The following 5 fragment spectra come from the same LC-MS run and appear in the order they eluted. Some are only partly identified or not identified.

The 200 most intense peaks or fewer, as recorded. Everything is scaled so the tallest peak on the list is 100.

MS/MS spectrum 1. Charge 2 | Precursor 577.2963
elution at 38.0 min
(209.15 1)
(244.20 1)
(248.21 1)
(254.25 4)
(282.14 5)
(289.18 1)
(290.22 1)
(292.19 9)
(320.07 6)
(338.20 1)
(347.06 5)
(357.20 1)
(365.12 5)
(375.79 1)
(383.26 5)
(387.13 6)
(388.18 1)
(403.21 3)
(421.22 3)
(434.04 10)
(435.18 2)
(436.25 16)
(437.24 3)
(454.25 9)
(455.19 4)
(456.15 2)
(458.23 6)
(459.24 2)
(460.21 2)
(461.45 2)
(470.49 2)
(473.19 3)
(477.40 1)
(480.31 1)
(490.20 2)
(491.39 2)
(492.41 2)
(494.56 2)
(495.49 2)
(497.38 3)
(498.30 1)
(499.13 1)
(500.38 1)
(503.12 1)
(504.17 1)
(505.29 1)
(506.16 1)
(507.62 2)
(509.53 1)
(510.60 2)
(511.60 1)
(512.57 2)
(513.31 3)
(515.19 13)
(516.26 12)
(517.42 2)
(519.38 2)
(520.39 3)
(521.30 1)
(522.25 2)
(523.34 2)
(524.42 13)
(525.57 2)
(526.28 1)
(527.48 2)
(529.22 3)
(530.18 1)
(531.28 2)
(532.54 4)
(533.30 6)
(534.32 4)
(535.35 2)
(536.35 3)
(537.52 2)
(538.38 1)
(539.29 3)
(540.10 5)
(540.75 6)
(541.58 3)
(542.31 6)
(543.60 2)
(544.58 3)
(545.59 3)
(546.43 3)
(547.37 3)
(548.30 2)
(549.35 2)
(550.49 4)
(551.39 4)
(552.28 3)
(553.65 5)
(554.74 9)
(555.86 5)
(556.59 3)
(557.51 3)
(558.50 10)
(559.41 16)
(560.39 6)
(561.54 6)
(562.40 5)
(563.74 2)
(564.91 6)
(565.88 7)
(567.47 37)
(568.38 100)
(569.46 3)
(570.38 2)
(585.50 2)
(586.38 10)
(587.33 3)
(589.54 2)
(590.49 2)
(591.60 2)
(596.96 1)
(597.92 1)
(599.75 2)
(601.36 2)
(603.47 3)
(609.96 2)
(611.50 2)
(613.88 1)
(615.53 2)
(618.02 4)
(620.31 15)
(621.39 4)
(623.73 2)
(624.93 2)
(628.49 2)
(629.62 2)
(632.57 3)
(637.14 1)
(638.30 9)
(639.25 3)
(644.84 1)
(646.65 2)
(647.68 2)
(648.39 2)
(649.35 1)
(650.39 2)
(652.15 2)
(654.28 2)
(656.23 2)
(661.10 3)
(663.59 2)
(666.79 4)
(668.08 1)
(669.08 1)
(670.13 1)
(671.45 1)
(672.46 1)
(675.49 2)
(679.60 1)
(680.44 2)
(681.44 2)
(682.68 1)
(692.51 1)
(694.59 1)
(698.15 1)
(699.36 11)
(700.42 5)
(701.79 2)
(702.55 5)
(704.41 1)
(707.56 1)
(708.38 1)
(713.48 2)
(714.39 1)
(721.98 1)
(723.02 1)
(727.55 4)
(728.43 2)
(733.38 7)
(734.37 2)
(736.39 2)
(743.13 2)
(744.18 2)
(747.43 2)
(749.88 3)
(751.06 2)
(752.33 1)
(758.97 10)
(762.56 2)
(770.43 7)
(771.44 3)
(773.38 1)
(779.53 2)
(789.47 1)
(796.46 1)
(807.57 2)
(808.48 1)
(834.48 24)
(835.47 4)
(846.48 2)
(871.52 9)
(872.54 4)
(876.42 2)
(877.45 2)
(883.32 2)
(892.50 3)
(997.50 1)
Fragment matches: y5 = 533.30 | y6 = 620.31 | y7 = 733.38 | y8 = 834.48 | b2 = 320.07 | b3 = 421.22 | y5-H2O = 515.19 | b3-H2O = 403.21 | a2 = 292.19 | precursor-H2O 2+ = 568.38 | y7 isotope = 734.37 | y8 isotope = 835.47
Likeliest peptide: (cam)-VYTLSVSGDR (medium)
Observed mass: 1152.578 Da

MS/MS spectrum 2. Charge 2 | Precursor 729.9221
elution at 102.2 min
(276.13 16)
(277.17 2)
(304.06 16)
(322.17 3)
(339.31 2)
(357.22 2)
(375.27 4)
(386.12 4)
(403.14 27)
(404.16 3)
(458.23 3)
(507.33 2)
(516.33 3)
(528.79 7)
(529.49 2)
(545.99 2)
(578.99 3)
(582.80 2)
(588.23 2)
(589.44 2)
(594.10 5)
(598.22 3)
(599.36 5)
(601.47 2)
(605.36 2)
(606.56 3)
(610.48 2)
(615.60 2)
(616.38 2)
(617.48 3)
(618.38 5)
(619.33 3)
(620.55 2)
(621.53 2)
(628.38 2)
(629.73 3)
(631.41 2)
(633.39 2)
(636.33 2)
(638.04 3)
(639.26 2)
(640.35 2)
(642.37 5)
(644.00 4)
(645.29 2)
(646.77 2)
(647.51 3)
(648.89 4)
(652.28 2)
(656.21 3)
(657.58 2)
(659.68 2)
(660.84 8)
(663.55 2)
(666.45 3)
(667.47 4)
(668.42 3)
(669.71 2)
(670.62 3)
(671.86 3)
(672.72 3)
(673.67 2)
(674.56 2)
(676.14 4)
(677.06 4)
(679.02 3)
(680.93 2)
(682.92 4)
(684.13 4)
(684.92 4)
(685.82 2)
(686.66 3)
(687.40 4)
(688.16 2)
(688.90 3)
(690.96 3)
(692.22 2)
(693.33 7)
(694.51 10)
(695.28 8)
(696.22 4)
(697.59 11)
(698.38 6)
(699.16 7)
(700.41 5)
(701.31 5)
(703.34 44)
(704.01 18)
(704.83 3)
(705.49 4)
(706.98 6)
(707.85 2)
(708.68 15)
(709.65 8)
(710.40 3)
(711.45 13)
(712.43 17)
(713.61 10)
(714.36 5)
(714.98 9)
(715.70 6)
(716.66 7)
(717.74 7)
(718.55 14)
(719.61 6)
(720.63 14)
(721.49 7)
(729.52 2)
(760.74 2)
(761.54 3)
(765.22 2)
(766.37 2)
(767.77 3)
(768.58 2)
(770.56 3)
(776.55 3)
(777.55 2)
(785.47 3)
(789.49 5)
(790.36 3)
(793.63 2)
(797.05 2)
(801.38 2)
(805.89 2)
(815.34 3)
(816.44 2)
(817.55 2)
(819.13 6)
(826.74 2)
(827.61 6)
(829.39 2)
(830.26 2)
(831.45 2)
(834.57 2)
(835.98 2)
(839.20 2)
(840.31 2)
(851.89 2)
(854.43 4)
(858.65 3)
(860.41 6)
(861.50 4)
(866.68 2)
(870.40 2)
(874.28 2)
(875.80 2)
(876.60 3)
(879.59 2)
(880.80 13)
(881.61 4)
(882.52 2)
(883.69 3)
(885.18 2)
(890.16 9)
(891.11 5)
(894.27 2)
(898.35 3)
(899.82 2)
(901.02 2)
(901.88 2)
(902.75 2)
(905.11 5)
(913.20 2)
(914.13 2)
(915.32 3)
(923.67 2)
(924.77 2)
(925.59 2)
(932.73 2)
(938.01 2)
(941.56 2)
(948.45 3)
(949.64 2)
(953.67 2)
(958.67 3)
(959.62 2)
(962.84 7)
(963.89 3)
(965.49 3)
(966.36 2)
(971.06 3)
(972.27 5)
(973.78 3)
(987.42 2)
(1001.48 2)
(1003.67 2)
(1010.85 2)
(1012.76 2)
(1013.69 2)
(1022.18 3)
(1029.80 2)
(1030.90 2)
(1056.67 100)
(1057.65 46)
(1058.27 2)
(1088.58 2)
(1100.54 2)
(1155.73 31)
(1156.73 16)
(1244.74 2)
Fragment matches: y3 = 357.22 | y4 = 458.23 | y6 = 718.55 | y7 = 789.49 | y10 = 1056.67 | y11 = 1155.73 | b2 = 304.06 | b3 = 403.14 | b5 = 599.36 | b8 = 854.43 | a2 = 276.13 | a3 = 375.27 | b3 isotope = 404.16 | y6 isotope = 719.61 | y7 isotope = 790.36 | y10 isotope = 1057.65 | y11 isotope = 1156.73
Likeliest peptide: (cam)-M(ox)VVPVAALFTPLK (low)
Observed mass: 1457.830 Da

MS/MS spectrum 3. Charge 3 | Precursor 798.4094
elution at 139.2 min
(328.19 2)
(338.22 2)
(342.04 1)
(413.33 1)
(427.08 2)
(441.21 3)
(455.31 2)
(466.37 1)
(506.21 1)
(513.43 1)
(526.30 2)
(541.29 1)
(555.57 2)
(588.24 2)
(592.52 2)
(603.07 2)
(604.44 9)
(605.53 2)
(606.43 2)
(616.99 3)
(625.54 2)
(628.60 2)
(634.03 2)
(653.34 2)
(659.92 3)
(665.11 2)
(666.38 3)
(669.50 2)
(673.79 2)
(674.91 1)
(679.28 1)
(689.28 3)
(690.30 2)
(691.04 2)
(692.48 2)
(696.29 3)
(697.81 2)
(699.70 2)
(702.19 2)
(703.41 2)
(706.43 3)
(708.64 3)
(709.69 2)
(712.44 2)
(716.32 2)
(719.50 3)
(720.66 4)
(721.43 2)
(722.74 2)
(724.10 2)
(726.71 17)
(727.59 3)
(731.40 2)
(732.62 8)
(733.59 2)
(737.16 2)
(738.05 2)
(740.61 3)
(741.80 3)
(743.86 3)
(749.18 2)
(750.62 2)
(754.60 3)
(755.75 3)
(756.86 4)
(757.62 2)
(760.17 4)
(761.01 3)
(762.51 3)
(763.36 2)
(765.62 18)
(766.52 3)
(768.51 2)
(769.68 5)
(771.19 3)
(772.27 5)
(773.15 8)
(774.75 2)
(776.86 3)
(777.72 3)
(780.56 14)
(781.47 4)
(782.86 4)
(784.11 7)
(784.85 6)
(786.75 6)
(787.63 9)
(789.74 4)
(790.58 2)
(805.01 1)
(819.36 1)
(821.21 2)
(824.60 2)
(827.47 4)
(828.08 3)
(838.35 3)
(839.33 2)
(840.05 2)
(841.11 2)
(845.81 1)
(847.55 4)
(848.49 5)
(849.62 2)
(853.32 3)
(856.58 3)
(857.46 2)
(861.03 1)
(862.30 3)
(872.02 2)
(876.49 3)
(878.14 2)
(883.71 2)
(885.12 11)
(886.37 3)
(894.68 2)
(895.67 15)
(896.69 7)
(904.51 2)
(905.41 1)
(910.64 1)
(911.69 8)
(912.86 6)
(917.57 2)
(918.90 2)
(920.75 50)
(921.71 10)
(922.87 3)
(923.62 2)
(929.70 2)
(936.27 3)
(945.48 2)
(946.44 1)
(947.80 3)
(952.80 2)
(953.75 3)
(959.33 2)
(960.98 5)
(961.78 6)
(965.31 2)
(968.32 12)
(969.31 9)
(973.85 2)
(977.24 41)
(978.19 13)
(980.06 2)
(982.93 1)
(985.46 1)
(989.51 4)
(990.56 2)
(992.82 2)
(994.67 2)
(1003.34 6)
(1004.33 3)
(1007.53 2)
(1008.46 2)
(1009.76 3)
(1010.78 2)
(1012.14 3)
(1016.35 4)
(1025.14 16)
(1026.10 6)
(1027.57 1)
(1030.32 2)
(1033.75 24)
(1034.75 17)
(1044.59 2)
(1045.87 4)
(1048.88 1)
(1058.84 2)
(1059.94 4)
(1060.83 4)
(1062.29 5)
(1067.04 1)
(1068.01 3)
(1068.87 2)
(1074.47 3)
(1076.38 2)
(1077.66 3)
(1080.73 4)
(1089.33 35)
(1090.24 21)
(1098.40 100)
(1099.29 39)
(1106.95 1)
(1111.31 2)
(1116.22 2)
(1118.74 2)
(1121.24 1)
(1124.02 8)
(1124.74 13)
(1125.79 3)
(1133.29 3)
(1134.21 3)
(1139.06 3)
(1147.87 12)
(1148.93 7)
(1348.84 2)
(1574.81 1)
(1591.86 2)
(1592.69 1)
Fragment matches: nothing assigned
Likeliest peptide: unassigned
Observed mass: 2392.206 Da

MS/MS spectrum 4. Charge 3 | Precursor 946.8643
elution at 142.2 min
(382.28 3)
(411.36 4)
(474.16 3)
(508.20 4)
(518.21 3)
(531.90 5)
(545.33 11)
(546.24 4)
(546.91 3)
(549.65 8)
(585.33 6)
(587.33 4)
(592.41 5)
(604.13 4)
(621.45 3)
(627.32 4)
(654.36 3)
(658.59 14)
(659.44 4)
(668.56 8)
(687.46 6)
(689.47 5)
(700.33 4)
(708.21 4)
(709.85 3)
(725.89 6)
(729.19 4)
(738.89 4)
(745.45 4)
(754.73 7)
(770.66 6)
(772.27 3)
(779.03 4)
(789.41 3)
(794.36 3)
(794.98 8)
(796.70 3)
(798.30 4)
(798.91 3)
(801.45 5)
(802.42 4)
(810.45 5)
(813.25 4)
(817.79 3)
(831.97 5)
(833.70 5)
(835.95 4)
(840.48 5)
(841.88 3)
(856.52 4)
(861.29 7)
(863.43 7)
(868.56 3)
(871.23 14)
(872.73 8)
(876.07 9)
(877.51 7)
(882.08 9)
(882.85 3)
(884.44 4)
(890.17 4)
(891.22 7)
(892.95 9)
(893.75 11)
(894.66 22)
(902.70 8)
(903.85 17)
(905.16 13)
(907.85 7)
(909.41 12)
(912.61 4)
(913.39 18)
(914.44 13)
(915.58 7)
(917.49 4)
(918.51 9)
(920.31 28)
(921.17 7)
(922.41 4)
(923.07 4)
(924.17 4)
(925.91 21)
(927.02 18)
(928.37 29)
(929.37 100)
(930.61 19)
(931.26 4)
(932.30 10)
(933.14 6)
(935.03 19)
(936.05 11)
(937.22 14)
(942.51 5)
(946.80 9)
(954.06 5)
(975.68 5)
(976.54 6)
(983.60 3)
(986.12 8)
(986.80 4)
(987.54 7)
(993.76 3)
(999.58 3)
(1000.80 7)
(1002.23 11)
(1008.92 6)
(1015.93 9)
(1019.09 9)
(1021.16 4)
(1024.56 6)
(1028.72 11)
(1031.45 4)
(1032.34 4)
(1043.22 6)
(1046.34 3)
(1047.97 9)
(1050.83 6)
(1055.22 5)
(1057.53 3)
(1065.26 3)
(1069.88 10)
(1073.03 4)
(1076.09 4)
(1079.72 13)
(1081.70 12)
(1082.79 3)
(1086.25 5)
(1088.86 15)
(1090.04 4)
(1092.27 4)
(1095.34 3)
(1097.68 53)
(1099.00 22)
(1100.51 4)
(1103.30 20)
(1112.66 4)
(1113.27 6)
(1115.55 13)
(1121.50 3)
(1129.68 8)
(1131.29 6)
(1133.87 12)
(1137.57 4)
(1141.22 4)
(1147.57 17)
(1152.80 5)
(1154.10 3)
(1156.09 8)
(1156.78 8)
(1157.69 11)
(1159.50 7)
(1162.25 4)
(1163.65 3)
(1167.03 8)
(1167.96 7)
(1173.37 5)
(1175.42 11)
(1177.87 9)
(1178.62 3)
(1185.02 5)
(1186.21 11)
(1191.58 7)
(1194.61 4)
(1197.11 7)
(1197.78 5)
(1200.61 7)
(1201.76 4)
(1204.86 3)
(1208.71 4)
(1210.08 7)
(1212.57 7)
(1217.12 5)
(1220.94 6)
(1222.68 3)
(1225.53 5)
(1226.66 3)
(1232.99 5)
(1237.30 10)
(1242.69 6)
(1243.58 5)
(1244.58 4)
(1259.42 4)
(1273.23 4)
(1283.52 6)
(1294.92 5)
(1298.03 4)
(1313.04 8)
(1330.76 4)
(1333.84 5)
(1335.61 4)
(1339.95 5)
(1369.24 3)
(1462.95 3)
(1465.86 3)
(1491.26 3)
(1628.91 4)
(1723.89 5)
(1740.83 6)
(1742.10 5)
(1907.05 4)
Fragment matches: y5 = 545.33 | y6 = 658.59 | y8 = 872.73 | y11 = 1097.68 | b13 = 1330.76 | b17 = 1740.83 | b17 2+ = 871.23 | b23 2+ = 1147.57 | b24 2+ = 1175.42 | b22-H2O 2+ = 1081.70 | b8 or y9 = 929.37 | y5 isotope = 546.24 | y6 isotope = 659.44
Likeliest peptide: QEAVFQLLGGISSPAEIPAGTILGLTVR picked at isotope +1 (medium) / QEAVFQ(deam)LLGGISSPAEIPAGTILGLTVR (very low) / Q(deam)EAVFQLLGGISSPAEIPAGTILGLTVR (very low)
Either deamidation, or the instrument picked a heavier isotope.
Observed mass: 2837.571 Da (M+1 peak)

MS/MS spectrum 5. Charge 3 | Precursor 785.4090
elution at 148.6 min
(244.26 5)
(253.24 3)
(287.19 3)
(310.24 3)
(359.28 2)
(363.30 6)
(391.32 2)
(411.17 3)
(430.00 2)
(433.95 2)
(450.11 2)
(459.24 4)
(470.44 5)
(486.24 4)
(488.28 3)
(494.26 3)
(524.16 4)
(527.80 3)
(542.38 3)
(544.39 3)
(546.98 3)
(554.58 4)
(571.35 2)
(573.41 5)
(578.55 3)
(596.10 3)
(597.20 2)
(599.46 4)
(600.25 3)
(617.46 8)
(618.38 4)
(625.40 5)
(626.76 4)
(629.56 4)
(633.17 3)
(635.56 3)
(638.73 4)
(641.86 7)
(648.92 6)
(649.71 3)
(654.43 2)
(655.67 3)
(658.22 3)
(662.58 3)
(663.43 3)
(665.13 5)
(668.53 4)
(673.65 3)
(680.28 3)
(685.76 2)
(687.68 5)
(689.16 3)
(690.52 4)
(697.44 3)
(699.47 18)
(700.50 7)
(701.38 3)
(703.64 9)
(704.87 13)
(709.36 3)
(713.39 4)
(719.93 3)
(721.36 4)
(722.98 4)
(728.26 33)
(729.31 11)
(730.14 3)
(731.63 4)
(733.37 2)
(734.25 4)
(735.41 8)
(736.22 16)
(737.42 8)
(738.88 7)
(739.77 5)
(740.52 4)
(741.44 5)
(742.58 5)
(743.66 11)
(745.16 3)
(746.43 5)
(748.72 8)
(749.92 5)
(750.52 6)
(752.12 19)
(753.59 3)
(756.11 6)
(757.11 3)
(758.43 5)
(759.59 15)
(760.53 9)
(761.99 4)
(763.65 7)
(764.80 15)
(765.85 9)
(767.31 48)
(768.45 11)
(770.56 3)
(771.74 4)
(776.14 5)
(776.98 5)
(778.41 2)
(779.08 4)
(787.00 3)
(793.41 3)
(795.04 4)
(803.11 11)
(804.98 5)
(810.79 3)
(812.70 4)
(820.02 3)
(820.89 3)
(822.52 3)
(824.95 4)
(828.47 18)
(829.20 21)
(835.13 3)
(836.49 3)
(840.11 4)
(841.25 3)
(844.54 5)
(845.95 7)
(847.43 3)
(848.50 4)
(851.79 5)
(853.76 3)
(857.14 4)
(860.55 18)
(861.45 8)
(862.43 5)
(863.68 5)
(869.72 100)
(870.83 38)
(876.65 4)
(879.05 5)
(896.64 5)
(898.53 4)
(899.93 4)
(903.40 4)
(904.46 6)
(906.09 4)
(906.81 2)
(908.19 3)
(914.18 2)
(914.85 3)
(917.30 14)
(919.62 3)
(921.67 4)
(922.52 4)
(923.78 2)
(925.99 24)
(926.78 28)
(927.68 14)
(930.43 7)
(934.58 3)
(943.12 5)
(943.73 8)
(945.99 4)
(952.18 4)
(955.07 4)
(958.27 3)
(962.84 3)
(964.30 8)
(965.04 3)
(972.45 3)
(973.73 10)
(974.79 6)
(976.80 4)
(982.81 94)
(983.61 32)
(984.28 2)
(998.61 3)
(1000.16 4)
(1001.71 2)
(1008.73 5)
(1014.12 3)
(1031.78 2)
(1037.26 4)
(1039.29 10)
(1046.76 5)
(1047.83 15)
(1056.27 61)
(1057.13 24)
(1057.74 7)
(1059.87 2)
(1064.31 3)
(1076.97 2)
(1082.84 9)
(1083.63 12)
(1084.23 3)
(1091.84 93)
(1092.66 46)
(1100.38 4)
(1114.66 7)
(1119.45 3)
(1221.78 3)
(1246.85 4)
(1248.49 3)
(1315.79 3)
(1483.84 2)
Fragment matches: nothing assigned
Likeliest peptide: unidentified
Observed mass: 2353.205 Da

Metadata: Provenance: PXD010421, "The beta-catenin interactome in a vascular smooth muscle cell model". Species of origin: Rattus norvegicus. Conditions of this sample: strain: A10 (ATCC CRL-1476); material: aortic vascular smooth muscle cells; medium: high glucose DMEM with 10% fetal bovine serum; treatment: rabbit serum control pull-down; extract: immunoprecipitate eluate. The protease used was trypsin. These are CID spectra acquired on LTQ Orbitrap Elite. Expect fragment mass errors of up to 0.5 m/z.